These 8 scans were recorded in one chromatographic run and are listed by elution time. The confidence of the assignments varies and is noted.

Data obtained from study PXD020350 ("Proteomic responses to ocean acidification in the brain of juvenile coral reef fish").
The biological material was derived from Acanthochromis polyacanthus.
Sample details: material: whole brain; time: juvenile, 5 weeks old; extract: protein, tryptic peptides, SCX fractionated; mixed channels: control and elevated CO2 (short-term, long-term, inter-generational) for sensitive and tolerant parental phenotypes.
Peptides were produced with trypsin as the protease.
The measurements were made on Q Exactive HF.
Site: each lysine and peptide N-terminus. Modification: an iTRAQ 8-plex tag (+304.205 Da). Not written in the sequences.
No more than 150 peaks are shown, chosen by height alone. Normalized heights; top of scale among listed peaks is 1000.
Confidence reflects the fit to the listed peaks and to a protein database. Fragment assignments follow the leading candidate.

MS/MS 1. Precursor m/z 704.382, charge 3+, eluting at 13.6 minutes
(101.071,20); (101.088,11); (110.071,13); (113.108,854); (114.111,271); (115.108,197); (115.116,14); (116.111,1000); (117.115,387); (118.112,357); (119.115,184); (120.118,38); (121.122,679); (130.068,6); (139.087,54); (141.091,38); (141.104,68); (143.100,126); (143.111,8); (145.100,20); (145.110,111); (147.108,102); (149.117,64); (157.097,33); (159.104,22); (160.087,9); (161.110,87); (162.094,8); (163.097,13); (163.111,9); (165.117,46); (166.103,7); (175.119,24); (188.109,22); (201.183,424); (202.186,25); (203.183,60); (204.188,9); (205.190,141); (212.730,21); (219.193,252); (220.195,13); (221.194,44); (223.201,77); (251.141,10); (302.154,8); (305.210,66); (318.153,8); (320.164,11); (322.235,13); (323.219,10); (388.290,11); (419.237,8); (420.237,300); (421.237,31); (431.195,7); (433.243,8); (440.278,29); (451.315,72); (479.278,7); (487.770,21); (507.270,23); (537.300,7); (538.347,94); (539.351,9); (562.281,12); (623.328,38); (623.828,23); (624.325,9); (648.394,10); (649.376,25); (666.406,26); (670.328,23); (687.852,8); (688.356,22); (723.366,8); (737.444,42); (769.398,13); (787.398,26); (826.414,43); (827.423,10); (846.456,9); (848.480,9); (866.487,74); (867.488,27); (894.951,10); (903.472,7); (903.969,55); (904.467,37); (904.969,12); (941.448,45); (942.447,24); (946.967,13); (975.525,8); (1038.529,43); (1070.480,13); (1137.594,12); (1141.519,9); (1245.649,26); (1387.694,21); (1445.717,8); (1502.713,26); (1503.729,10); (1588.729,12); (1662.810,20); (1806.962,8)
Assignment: no peptide assigned

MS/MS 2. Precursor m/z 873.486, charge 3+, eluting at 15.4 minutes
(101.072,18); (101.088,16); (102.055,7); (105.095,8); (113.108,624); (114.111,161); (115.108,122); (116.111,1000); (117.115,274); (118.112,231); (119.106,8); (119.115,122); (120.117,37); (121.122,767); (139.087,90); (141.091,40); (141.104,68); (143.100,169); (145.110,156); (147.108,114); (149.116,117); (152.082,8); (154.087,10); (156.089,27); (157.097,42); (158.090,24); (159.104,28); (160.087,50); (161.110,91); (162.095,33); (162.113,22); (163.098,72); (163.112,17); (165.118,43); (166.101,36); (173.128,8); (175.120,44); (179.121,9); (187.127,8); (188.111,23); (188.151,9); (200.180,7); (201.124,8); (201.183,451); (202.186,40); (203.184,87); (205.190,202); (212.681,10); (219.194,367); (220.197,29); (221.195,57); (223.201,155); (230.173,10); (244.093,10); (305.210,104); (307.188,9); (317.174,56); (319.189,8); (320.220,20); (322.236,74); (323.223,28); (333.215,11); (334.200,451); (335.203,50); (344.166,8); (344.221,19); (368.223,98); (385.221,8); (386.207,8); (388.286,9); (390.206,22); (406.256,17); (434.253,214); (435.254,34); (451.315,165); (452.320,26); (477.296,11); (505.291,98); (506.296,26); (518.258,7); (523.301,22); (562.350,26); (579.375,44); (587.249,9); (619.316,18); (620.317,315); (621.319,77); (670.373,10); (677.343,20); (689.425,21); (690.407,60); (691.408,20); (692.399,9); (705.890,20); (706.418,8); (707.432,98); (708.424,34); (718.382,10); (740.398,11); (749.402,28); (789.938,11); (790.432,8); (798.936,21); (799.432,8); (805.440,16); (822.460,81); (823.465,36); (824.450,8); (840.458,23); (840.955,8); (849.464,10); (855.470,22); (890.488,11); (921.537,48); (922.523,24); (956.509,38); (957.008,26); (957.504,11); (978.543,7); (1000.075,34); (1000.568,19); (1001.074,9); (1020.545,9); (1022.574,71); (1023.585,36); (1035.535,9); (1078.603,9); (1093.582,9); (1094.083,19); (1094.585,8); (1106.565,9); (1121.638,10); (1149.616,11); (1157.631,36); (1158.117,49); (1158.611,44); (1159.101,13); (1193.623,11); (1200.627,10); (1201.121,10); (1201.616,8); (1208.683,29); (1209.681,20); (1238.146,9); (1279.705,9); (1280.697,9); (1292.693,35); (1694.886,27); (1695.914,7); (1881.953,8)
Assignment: not identified

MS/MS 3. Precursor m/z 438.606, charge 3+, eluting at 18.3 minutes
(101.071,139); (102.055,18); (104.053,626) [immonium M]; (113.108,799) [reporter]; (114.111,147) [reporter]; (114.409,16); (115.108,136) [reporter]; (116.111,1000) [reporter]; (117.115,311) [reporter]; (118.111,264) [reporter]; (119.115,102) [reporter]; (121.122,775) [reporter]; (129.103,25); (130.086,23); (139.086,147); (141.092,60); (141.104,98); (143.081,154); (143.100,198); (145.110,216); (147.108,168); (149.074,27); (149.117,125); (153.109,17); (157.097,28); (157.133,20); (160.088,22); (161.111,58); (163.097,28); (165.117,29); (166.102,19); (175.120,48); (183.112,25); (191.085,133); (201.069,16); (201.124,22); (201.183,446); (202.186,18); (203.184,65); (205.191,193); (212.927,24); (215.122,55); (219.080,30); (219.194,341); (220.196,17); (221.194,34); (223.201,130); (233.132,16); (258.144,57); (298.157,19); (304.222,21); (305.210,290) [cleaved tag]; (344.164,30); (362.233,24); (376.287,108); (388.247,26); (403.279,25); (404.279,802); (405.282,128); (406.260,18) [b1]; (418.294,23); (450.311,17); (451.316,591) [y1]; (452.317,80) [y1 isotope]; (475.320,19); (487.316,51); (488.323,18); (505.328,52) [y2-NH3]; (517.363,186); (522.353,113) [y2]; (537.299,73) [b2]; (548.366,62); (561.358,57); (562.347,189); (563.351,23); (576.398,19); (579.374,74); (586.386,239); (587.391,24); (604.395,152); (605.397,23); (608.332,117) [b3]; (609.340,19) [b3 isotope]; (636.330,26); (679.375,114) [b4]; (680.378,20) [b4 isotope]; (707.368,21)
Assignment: TMAALAK
Probability correct: 80%

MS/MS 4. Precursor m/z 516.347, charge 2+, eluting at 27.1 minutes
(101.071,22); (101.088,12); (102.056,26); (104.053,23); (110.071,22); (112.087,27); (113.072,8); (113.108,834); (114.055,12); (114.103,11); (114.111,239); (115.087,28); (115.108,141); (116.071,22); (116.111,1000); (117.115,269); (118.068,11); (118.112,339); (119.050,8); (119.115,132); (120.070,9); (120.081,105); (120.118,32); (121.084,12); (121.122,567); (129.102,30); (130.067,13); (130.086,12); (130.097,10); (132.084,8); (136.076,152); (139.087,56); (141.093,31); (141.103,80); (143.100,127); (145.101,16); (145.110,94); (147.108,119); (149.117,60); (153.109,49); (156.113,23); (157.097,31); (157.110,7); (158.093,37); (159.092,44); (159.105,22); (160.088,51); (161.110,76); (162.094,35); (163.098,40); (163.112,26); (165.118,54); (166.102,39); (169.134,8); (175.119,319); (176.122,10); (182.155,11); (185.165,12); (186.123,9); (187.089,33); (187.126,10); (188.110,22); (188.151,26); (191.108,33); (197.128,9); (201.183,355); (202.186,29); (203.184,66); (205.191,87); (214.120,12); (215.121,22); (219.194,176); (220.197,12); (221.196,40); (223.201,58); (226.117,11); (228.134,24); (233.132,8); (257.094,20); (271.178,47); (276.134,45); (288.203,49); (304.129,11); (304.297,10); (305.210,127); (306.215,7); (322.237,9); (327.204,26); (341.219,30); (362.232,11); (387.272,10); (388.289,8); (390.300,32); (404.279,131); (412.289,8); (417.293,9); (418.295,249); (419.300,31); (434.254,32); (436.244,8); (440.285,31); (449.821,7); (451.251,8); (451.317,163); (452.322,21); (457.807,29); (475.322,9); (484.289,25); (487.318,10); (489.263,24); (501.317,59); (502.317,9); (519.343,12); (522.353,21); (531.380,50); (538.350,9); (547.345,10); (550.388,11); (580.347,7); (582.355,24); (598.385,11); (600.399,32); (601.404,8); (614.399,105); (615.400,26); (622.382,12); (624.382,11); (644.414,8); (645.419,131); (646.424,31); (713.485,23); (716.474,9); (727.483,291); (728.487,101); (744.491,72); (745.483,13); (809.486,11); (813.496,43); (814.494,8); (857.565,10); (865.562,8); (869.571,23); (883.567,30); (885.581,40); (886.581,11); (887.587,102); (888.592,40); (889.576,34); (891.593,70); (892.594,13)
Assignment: not identified

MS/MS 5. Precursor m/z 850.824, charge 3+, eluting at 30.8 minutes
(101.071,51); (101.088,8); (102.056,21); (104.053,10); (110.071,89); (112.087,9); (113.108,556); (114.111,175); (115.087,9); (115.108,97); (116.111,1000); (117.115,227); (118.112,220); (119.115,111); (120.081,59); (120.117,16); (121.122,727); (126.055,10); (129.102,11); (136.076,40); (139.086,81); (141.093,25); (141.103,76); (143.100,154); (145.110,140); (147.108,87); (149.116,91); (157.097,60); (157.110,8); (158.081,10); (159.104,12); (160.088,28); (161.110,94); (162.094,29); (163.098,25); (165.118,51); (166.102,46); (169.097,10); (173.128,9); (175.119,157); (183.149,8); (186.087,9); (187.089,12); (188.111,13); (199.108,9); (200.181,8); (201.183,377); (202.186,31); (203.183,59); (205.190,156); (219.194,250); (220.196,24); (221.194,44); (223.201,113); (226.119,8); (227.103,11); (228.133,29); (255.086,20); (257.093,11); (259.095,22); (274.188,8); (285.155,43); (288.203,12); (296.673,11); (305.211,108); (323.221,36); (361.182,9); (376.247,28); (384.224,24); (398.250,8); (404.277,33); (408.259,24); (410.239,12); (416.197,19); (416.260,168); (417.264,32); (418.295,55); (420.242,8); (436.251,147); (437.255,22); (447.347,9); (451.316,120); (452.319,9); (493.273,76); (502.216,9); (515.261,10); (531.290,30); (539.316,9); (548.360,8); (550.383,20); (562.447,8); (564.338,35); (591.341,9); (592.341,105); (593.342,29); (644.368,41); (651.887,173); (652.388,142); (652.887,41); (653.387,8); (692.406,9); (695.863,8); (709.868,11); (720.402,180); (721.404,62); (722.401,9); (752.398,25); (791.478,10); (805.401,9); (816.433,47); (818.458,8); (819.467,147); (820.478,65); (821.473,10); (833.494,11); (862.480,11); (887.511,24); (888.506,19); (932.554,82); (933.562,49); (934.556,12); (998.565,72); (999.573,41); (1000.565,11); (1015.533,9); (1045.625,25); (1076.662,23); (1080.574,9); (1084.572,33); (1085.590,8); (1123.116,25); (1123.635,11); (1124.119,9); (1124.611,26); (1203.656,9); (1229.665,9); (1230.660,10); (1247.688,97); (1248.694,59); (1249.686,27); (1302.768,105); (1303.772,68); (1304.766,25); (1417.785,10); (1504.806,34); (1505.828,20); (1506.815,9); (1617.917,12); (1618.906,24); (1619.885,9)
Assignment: no confident match
Some peaks fit a peptide that may have been co-isolated: MGVQVIISDPEKLDQIR/3 at m/z 850.49, with y1 at 175.119, y2 at 288.203, y3 at 416.260, b2 at 493.273, y4 at 531.290, b3 at 592.341, y5 at 644.368, b4 at 720.402, b5 at 819.467, b6 at 932.554, y8 at 1302.768, y11 at 1617.917

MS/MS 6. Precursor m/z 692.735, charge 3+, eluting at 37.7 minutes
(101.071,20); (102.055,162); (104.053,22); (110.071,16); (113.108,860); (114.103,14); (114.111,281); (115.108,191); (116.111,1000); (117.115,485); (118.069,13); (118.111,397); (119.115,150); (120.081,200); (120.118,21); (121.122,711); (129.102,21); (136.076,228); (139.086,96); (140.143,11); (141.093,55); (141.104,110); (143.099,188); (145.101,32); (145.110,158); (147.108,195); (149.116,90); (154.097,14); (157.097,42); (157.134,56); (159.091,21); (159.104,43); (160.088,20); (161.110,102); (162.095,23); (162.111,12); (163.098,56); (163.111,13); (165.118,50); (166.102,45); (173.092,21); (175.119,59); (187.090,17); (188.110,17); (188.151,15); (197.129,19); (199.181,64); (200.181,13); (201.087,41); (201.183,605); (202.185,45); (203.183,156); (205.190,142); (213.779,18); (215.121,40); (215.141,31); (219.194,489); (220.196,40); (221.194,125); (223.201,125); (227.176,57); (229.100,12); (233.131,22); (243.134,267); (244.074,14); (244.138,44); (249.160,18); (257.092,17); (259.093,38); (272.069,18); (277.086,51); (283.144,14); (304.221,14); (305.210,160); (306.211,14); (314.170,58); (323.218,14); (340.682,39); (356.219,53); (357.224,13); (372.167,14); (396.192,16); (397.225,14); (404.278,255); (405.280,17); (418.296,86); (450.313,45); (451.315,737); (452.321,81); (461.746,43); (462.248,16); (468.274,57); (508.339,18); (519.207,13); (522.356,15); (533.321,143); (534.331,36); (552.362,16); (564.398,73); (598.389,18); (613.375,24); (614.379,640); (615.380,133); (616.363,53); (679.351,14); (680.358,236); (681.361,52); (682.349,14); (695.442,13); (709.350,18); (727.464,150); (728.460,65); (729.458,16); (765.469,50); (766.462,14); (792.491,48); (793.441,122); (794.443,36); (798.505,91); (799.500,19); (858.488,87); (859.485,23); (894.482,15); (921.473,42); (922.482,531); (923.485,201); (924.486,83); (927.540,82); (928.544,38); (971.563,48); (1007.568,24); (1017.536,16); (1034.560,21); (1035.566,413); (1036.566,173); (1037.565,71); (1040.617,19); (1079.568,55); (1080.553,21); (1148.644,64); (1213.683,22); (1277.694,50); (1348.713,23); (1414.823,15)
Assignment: no confident match

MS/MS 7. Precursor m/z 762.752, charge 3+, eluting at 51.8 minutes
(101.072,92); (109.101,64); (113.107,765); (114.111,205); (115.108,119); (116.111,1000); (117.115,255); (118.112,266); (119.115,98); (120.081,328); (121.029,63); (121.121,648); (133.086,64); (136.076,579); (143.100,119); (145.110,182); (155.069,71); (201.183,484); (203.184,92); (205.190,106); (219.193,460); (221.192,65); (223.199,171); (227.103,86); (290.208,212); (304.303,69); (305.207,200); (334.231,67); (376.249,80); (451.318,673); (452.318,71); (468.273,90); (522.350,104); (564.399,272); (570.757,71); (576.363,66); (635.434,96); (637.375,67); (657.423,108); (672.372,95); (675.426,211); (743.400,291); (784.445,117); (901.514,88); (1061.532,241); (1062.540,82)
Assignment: unidentified

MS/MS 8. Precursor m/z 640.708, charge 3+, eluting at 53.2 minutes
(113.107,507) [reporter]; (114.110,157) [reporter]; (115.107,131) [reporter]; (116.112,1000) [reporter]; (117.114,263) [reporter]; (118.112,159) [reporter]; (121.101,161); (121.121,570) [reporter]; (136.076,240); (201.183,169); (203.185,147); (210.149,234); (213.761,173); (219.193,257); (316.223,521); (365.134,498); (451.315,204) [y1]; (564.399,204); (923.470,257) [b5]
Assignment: M(ox)TWSPKNK
Probability correct: 55%